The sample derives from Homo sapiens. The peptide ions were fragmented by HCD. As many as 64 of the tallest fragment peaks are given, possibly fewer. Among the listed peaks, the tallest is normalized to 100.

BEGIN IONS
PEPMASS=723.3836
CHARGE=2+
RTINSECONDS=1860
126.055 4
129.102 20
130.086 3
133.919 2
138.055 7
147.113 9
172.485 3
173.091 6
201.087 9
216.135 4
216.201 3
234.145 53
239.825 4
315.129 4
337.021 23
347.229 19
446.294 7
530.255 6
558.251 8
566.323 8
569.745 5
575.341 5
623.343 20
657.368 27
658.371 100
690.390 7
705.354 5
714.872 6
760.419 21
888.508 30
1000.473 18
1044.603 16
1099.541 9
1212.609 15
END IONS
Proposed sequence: AENSGVKANEVISK (firm, 99%)
Calculated mass: 1444.7522 Da
Share of listed intensity explained: 61%
Source protein: T-complex protein 1 subunit theta (CCT8, P50990)
Organism: Homo sapiens
Stretches of unproven order: A1-E2, G5-V6, A8-N9
Peak annotations:
129.102 → y1-H2O
130.086 → y1-NH3
147.113 → y1
173.091 → a2
201.087 → b2
216.135 → y2-H2O
234.145 → y2
315.129 → b3
347.229 → y3
446.294 → y4
530.255 → a6
558.251 → b6
566.323 → y11++
575.341 → y5
623.343 → y12++
714.872 → p-NH3++
760.419 → y7
888.508 → y8
1000.473 → b10
1044.603 → y10
1099.541 → b11
1212.609 → b12